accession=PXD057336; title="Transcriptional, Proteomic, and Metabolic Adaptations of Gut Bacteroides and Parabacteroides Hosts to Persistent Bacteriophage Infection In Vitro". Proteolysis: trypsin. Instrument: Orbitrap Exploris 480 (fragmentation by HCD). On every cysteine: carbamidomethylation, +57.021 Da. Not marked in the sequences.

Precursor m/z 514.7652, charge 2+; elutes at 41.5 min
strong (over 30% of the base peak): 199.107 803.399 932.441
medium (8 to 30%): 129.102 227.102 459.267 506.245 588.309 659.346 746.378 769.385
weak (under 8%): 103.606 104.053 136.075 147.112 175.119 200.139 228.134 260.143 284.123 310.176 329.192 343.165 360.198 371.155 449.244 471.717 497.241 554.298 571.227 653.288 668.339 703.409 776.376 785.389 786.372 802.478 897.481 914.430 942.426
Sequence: MKTNPFYK
Certainty: 90%
Modifications: none; Elemental formula: C48H73N11O12S; Calculated mass: 1027.5161 Da; Mass error: -0.2 ppm; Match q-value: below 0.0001; Protein match: Protein GrpE (grpE, A0A412XUZ5); Residues: 1-8; Residues the ladder does not order: P5-F6
Fragment assignments:
m/z 129.10: y1-H2O
m/z 769.39: y6
m/z 104.05: imm M
m/z 554.30: y4
m/z 147.11: y1
m/z 897.48: y7
m/z 449.24: y7(2+)
m/z 310.18: y2
m/z 260.14: b2
m/z 136.08: imm Y
m/z 668.34: y5